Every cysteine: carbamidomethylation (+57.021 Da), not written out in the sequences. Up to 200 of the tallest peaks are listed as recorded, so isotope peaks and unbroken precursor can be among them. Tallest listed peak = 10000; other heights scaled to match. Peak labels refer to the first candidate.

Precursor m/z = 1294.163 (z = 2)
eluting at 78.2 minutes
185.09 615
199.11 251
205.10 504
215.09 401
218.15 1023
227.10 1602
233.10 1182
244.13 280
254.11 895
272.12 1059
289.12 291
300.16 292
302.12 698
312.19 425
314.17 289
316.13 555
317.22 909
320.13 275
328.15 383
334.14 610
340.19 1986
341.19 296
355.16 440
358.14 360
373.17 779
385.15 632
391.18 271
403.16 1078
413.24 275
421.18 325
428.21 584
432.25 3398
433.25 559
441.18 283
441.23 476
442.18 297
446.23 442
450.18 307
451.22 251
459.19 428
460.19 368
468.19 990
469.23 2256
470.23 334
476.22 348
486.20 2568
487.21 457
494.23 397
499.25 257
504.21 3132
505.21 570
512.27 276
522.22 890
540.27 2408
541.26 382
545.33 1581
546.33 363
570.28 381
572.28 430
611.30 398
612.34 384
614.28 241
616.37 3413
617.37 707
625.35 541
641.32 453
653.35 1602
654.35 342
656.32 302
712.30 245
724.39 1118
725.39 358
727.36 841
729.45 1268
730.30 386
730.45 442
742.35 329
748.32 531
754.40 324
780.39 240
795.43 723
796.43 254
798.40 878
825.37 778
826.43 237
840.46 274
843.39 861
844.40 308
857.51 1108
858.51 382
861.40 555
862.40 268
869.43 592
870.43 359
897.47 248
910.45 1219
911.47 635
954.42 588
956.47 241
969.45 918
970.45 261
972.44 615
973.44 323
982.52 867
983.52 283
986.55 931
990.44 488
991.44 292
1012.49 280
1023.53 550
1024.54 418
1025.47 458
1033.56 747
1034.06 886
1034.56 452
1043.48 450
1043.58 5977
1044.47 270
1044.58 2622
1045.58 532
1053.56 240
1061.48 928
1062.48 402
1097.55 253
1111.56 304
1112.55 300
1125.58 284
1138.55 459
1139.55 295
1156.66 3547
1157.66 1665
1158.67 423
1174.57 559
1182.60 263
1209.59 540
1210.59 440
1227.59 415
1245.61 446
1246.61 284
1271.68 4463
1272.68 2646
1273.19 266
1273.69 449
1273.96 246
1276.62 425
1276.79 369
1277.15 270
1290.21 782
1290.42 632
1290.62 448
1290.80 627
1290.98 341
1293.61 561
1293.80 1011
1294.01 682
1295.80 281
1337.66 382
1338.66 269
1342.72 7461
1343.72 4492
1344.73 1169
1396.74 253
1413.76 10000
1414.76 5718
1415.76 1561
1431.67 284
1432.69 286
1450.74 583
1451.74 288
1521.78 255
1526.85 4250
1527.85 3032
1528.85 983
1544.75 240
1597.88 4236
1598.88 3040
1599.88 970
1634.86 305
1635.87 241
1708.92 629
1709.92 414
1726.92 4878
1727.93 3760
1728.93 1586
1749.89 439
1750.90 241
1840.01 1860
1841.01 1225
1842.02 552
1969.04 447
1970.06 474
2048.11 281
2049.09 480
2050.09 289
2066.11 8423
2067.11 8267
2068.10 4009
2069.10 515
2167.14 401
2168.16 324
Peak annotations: y14 = 1413.76, y20 = 2066.11, y20 M+1 = 2067.11, y13 = 1342.72, y10 = 1043.58, y14 M+1 = 1414.76, y17 = 1726.92, y13 M+1 = 1343.72, y12 = 1271.68, y15 = 1526.85, y16 = 1597.88, y20 M+2 = 2068.10, y17 M+1 = 1727.93, y11 = 1156.66, y6 = 616.37, y4 = 432.25, b5-H2O = 504.21, y16 M+1 = 1598.88, y15 M+1 = 1527.85, y12 M+1 = 1272.68, y10 M+1 = 1044.58, int. PEIEA = 540.27, int. PEIE = 469.23, int. PEI = 340.19, y18 = 1840.01, y11 M+1 = 1157.66, int. PE = 227.10, int. PEIEAL = 653.35, y17 M+2 = 1728.93, y5 = 545.33, y14 M+2 = 1415.76, y7 = 729.45, y18 M+1 = 1841.01, b2 = 233.10, y13 M+2 = 1344.73, y8 = 857.51, b4-H2O = 403.16, y2 = 218.15, y15 M+2 = 1528.85, y16 M+2 = 1599.88, y9 = 986.55, b10 = 1061.48, y3 = 317.22, b5 = 522.22, y20²⁺ M+1 = 1034.06, b8-H2O = 843.39, y20²⁺ = 1033.56, y6 M+1 = 617.37, b3-H2O = 302.12, y17-H2O = 1708.92, b9-H2O = 972.44, int. IGEQ = 428.21, b5-H2O M+1 = 505.21, y4 M+1 = 433.25, b11 = 1174.57, b8 = 861.40, y18 M+2 = 1842.02, y10 M+2 = 1045.58, b7 = 748.32, y20 M+3 = 2069.10, a2 = 205.10, b9 = 990.44, y20-NH3 = 2049.09, int. TPEI = 441.23, y20²⁺ M+2 = 1034.56, b10-H2O = 1043.48, y12 M+2 = 1273.69, y19 = 1969.04, b12 = 1245.61, y7 M+1 = 730.45, y11 M+2 = 1158.67, b12-H2O = 1227.59, y17-H2O M+1 = 1709.92, b10 M+1 = 1062.48, b2-H2O = 215.09, y21 = 2167.14, a5 = 494.23, b7-H2O = 730.30, int. TPE = 328.15, y8 M+1 = 858.51, y5 M+1 = 546.33, int. PEIEAL M+1 = 654.35, int. PEIE M+1 = 470.23, b4 = 421.18, y21 M+1 = 2168.16, b9-H2O M+1 = 973.44, b8-H2O M+1 = 844.40, int. PEI M+1 = 341.19, b9 M+1 = 991.44, int. TTP = 300.16, int. IEA = 314.17, y20-NH3 M+1 = 2050.09, b12 M+1 = 1246.61, b14 = 1431.67, y20-H2O = 2048.11, int. IAID = 413.24, b3 = 320.13, int. TSTT = 391.18, b8 M+1 = 862.40, y14-NH3 = 1396.74, int. TP = 199.11, b15 = 1544.75
Top hit: MTSTTPEIEALAADIGEQIAIDVAK, confident
Mods: none
Calculated monoisotopic mass: 2586.3098 Da
Explained intensity: 77%
Species: Synechocystis sp.
Residues the ladder does not order: M1-T2, A24-K25

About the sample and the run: Origin (species): Synechocystis sp. PCC 6803 substr. GT-I. Conditions of this sample: strain: PCC 6803 substrain GT-I; material: cells; medium: BG-11; setting: turbidostat photobioreactor, artificial day-night light regime, 7% CO2. The peptides come from proteins digested with trypsin. Fragment spectra were generated by HCD and measured on Q Exactive HF.